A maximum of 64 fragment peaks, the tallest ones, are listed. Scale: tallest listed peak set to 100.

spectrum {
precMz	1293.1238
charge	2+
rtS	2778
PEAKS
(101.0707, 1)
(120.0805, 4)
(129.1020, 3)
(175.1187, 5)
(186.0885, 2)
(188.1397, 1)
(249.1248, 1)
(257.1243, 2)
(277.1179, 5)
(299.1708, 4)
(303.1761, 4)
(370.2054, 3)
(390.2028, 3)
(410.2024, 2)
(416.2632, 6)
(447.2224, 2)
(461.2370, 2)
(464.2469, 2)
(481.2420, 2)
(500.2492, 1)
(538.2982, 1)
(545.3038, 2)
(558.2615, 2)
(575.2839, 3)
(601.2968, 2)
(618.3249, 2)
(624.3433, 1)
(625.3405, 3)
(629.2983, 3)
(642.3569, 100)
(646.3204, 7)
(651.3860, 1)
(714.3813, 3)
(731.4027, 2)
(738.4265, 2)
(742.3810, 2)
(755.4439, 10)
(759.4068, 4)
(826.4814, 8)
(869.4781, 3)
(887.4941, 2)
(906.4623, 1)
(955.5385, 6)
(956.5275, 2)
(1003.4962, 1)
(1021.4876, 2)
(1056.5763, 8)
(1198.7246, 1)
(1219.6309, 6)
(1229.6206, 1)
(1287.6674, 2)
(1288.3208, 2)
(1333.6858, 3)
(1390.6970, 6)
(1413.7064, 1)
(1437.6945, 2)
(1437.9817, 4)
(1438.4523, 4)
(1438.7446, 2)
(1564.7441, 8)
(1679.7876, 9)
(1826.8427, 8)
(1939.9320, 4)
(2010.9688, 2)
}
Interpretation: FELGQALFDC(+71.04)GNYTEAIPELQR - 0.90
Calculated mass: 2584.2268 Da
Precursor error: +2.4 ppm
Bond coverage: 20 of 21
From protein: Tetratricopeptide repeat protein (Amuc_1443, B2UKZ2)
Organism: Akkermansia muciniphila
Precursor neutral mass: 2584.233 Da
Stretches of unproven order: F1-E2
Peak labels:
y5 642.36
y6 755.44
y14 1679.79
y7 826.48
y9 1056.58
y13 1564.74
y15 1826.84
b6 646.32
y12 1390.70
y10 1219.63
y3 416.26
y8 955.54
y1 175.12
b2 277.12
F immonium 120.08
b7 759.41
y2 303.18
int LGQ 299.17
y16 1939.93
b3 390.20
y11 1333.69
y5-NH3 625.34
b5 575.28
b6-NH3 629.30
int GQA 257.12
int GQ 186.09
b9 1021.49
y6-NH3 738.43
y4 545.30
a6 618.32
b7-NH3 742.38
b5-NH3 558.26
y17 2010.97
b4 447.22
Q immonium 101.07
a2 249.12
y5-H2O 624.34
b8 906.46
b9-H2O 1003.50

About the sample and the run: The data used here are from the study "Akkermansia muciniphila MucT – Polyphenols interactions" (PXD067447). Sample origin: Akkermansia muciniphila ATCC BAA-835. Sample conditions: strain: MucT (ATCC BAA-835); material: cells; medium: basal medium; treatment: vehicle control; time: 12 h. Proteins were proteolysed with trypsin. Fragmentation: HCD; instrument: Orbitrap Exploris 480.